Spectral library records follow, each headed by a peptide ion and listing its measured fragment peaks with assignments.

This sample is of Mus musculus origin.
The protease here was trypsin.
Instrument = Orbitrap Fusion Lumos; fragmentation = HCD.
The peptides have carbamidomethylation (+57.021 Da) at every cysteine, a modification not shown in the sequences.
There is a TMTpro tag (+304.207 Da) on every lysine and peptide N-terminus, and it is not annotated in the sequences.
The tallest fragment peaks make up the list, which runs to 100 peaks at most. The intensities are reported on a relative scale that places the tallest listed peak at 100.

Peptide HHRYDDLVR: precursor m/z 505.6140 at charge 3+
101.071 3
102.055 14
110.071 100 H immonium
112.087 4 R-NH3 immonium
116.070 4
120.081 24
138.066 3
149.045 4
155.093 22
158.092 6 y1-NH3
159.077 3
167.055 7
175.111 3
175.119 44 y1
178.259 20
210.025 6
217.082 3
220.926 3
229.130 4
230.170 7
241.083 3
246.156 45
249.179 14
254.629 4
257.160 4 y2-NH3
265.961 3
271.690 36
274.187 7 y2
277.175 3
280.104 4
285.688 32
296.925 3
299.061 4
300.062 6
301.059 6
302.098 4
305.214 35 tag ion
323.225 19
340.712 27
345.977 3
349.717 8
360.168 3
361.183 21
387.271 34 y3
388.289 45
392.506 3
398.510 6
400.242 4
400.985 4
401.986 11
410.706 11
414.239 9
418.035 3
418.996 13
419.996 40
424.703 12
449.757 3 b4 2+
451.320 5
461.303 11
464.231 4
475.225 4
484.239 3
489.225 4
497.738 3
499.611 4 precursor-H2O 3+
502.299 31 y4
507.270 4 b5 2+
508.248 11
525.298 2
541.190 3
542.174 3
552.369 3
561.366 3
564.785 18 b6 2+
570.368 7
588.257 6
597.264 12
605.774 6
607.326 3
617.326 13 y5
618.772 3
621.324 6 b7 2+
637.293 3
661.782 3
670.847 4 b8 2+
679.355 5
679.854 10
688.363 33
689.385 29
694.381 3
799.396 5
817.404 24
927.453 16
928.439 20
945.464 42
991.501 4
1203.619 3
1220.636 4
1221.649 8
1223.650 9
Est. probability: 0.85